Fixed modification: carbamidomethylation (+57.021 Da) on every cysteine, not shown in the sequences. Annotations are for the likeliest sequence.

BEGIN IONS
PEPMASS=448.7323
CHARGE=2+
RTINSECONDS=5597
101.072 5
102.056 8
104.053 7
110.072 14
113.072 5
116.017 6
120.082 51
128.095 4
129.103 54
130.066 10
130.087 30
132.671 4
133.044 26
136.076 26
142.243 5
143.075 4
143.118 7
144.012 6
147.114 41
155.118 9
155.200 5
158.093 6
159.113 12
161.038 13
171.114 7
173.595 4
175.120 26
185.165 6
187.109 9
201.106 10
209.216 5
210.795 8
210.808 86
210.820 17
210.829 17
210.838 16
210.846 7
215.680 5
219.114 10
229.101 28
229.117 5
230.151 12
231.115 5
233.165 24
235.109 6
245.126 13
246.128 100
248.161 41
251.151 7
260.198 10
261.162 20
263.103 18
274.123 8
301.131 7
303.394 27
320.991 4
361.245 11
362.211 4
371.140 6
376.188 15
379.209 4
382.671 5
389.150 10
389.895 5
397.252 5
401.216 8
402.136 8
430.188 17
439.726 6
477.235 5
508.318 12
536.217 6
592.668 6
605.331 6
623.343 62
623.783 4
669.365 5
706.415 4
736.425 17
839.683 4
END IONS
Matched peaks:
- y1+ +K, 147.114
- y2+ +T, 248.161
- y3+ +L, 361.245
- y4+ +F, 508.318
- y5+ +D, 623.343
- y6+ +I, 736.425
- b2+ +CI, 274.123
- b3+ +D, 389.150
- b4+ +F, 536.217
- y1-H2O+, 129.103
- y1-NH3+, 130.087
- y2-H2O+, 230.151
- y5-H2O+, 605.331
- b3-H2O+, 371.140
- a1+, 133.044
- a2+, 246.128
- prec-H2O++, 439.726
- internal-FLT, 362.211
- internal-IDF, 376.188
- internal-DFLT, 477.235
- immonium F, 120.082
Best candidate: CIDFLTK
Probability: 99%
Modifications: only the fixed ones
Molecular formula: C40H65N9O12S
Theoretical neutral mass: 895.4473 Da
Mass error: +3.0 ppm
Matched intensity: 45%
Cleavages seen: 6 of 6
Order not shown by the fragments: none

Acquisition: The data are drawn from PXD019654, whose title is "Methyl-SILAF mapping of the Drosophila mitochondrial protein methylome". The sample comes from Drosophila melanogaster. Digest: trypsin. Fragmentation type: HCD.